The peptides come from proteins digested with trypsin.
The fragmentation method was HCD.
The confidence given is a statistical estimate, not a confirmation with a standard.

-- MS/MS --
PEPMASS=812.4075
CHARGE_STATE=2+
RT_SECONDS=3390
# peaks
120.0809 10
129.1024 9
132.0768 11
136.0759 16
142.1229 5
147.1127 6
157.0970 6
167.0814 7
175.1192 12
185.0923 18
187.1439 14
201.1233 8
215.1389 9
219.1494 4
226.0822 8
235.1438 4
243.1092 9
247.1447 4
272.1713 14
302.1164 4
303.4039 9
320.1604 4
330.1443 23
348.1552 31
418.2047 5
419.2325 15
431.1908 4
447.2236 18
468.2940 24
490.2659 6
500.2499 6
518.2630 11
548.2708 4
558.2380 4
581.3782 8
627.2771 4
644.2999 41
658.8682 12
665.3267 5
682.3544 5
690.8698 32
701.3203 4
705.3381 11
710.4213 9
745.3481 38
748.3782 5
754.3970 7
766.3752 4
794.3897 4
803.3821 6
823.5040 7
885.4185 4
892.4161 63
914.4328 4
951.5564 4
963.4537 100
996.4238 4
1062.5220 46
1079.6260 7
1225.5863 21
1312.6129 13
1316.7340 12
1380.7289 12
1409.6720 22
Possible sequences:
  ITPSYVAFTPENER	99%
Modified residues: none
Elemental formula: C73H110N18O24
Precursor mass error: +3.9 ppm
Matched intensity: 66%
Stretches of unproven order: I1-T2, P10-E11, N12-E13
Peak annotations:
y8: 963.4537
y7: 892.4161
y9: 1062.5220
y5: 644.2999
y6: 745.3481
internal PSY: 348.1552
internal PSY-H2O: 330.1443
y12: 1409.6720
y10: 1225.5863
internal PSYV: 447.2236
internal PS: 185.0923
imm(Y): 136.0759
internal VAFT: 419.2325
a2: 187.1439
y11: 1312.6129
y1: 175.1192
y12++: 705.3381
internal PSYVA: 518.2630
imm(F): 120.0809
b2: 215.1389
internal PS-H2O: 167.0814
internal PS-CO: 157.0970
internal PSYVAF: 665.3267
y3: 418.2047
internal AFT: 320.1604
y5-NH3: 627.2771